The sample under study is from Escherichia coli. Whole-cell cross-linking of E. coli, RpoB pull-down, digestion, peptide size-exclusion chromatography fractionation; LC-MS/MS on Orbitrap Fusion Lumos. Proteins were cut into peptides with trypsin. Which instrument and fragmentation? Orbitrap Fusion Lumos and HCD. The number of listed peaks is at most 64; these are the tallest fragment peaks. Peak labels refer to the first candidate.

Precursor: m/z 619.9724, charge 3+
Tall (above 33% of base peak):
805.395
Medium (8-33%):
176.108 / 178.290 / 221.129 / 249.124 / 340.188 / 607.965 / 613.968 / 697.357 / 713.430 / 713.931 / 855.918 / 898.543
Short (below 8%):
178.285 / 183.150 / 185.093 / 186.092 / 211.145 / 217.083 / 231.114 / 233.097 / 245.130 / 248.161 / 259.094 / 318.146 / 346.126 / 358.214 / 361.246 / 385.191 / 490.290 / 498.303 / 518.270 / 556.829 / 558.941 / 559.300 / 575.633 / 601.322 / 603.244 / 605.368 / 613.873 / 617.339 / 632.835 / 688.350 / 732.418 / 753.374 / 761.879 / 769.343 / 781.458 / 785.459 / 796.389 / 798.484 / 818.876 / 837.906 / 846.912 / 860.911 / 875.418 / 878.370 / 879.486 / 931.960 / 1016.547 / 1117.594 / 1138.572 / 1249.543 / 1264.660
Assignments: 248.161 = y2, 361.246 = y3, 490.290 = y4, 732.418 = y6, 879.486 = y7, 1016.547 = y8, 1117.594 = y9, 559.300 = y9++, 1264.660 = y10, 632.835 = y10++, 697.357 = y11++, 761.879 = y12++, 805.395 = y13++, 855.918 = y14++, 249.124 = b2, 601.322 = y5-H2O, 688.350 = y11-H2O++, 796.389 = y13-H2O++, 846.912 = y14-H2O++, 231.114 = b2-H2O, 318.146 = b3-H2O, 221.129 = a2, 613.968 = precursor-H2O+++, 217.083 = SE internal, 259.094 = EE internal, 346.126 = SEE internal
Best match: FTSEEFTHFLEELTK
P(correct): 99%
Runners-up: none in contention
Precursor mass error: +6.5 ppm | Cleavages seen: 12 of 14 | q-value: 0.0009 | Precursor neutral mass: 1856.895 Da | Specificity: one end was not made by the enzyme